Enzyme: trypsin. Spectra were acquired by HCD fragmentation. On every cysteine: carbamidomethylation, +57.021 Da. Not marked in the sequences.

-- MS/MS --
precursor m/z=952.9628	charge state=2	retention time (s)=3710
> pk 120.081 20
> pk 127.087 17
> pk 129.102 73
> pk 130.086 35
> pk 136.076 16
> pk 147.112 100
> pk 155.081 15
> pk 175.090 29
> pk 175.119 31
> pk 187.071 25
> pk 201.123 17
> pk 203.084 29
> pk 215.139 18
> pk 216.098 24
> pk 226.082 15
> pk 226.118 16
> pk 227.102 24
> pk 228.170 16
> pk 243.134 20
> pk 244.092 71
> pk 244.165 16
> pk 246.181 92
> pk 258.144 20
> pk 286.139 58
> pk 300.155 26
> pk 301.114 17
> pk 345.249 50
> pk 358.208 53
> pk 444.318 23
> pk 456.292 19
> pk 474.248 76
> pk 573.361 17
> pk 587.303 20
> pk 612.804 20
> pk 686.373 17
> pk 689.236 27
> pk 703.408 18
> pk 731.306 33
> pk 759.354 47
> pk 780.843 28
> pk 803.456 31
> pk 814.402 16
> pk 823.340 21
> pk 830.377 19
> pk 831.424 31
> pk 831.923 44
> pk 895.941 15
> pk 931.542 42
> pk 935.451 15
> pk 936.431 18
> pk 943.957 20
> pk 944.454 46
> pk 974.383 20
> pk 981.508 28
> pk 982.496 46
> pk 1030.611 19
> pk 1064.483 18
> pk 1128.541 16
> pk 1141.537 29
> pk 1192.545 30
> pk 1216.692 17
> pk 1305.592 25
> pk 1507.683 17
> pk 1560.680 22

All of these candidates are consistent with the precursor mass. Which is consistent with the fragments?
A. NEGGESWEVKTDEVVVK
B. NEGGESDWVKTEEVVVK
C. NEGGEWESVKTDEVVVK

NEGGESDWVKTEEVVVK, labeled B. The b and y ion matches total 13 for A, 19 for B and 13 for C.

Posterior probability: 99%
Peaks accounted for: y1 147.112 | y2 246.181 | y3 345.249 | y4 444.318 | y5 573.361 | y7 803.456 | y8 931.542 | y9 1030.611 | y10 1216.692 | y15²⁺ 831.424 | y16²⁺ 895.941 | b2 244.092 | b3 301.114 | b7 689.236 | b9 974.383 | b13²⁺ 731.306 | b14 1560.680 | b14²⁺ 780.843 | b15²⁺ 830.377 | y1-H2O 129.102 | y1-NH3 130.086 | y2-H2O 228.170 | b2-H2O 226.082 | a2 216.098 | precursor-H2O²⁺ 943.957 | precursor-NH3²⁺ 944.454 | EG internal 187.071 | y15²⁺+i 831.923